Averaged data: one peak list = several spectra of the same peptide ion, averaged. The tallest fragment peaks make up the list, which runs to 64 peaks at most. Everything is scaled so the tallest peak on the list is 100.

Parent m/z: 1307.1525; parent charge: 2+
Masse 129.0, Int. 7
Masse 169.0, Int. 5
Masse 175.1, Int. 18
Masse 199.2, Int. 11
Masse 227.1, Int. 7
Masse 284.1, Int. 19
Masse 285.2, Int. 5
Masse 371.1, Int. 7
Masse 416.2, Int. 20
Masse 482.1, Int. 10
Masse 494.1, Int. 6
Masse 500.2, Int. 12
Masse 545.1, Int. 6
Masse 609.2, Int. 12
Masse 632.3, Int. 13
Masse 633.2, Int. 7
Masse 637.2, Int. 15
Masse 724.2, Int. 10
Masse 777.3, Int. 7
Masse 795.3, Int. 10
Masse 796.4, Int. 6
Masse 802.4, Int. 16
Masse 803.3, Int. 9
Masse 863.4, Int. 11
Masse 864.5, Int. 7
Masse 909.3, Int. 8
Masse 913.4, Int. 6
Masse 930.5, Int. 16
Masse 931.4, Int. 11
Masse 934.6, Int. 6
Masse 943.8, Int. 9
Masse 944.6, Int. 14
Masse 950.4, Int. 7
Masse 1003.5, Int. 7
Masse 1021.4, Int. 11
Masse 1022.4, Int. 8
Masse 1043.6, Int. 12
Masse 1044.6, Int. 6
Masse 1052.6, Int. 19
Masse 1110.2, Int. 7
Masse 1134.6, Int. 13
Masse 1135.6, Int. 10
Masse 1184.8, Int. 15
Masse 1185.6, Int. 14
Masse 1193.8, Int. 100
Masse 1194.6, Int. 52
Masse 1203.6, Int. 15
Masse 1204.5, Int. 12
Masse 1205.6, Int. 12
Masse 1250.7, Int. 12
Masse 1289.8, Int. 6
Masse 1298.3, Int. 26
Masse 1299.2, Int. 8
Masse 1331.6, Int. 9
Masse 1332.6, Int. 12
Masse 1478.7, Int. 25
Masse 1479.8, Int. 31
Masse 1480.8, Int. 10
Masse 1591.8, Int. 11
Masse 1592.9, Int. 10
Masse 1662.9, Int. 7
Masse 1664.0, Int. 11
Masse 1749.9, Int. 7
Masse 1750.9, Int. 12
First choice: ILPADSEHSAIFQ[Deamidated]C[Carbamidomethyl]IQGLSEGALR, 90%; or ILPADSEHSAIFQC[Carbamidomethyl]IQ[Deamidated]GLSEGALR, 5%
Same sequence; the site is what is uncertain.
Elemental formula: C113H181N31O38S
Bonds covered: 17 of 23
Stretches of unproven order: P3-A4, S6-E7, G17-L18, S19-E20, G21-L23
Fragment matches, taking the likeliest candidate:
175.1	y1
199.2	a2
227.1	b2
416.2	y4
632.3	y6
802.4	y8
803.3	y8 M+1
863.4	b8
864.5	b8 M+1
913.4	y9-17
930.5	y9
931.4	y9 M+1
944.6	y17^2
950.4	b9
1003.5	b10-18
1021.4	b10
1022.4	b10 M+1
1043.6	y10
1044.6	y10 M+1
1052.6	y19^2
1110.2	y20^2
1134.6	b11
1135.6	b11 M+1
1193.8	y22^2
1203.6	y11
1204.5	y11 M+1
1250.7	y23^2
1298.3	precursor-18^2
1332.6	y12
1479.8	y13
1480.8	y13 M+1
1664.0	y15
1750.9	y16

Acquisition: The sample was sourced from Zea mays. Ion dissociation was performed by HCD. Fragment tolerance: 0.5 m/z.